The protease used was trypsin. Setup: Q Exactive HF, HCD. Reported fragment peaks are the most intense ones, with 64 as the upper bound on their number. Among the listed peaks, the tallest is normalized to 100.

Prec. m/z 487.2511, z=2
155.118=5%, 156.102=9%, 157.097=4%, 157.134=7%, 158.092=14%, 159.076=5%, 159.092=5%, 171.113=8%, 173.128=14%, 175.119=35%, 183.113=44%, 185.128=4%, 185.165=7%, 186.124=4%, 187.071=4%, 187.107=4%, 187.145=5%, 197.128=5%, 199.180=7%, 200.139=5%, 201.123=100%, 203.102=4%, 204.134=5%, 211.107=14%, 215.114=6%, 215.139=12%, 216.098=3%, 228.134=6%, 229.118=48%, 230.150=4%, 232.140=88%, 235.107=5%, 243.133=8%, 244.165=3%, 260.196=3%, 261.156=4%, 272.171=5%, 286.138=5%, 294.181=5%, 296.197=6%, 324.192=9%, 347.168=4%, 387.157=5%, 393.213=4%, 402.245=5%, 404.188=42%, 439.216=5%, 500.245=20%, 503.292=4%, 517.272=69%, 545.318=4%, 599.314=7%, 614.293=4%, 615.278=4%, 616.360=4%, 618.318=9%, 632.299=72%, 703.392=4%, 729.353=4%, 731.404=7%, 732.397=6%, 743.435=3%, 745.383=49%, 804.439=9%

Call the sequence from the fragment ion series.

The 2+ precursor at m/z 487.2511 corresponds to a neutral mass of 972.488 Da.

y series, C-terminal end first, starting from the mass of water plus a proton (19.018):
y1 175.119: +156.101 = R
y2 232.140: +57.021 = G
y3 347.168: +115.028 = D
y4 404.188: +57.020 = G
y5 517.272: +113.084 = L/I
y6 632.299: +115.027 = D
y7 745.383: +113.084 = L/I
Delta mass, final y ion to intact peptide (MH+): 228.11 = possibly D + L/I, or E + V, or M + P (order not shown)

Combined: <gap 228.11>LDLGDGR. These steps give only the mass of each gap. Any L could be I.

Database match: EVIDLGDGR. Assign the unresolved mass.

EV weighs 228.111, for the gap of 228.11.
Total: 972.488 Da calculated, 972.488 Da from the precursor.

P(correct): 99%
Fragment ions:
ion	m/z
y1-NH3	158.092
int(LG)	171.113
y1	175.119
a2	201.123
b2-H2O	211.107
y2-NH3	215.114
b2	229.118
y2	232.140
int(DLG)	286.138
b3-H2O	324.192
y3	347.168
y4	404.188
b4-H2O	439.216
y5-NH3	500.245
y5	517.272
y6-H2O	614.293
y6-NH3	615.278
y6	632.299
y7	745.383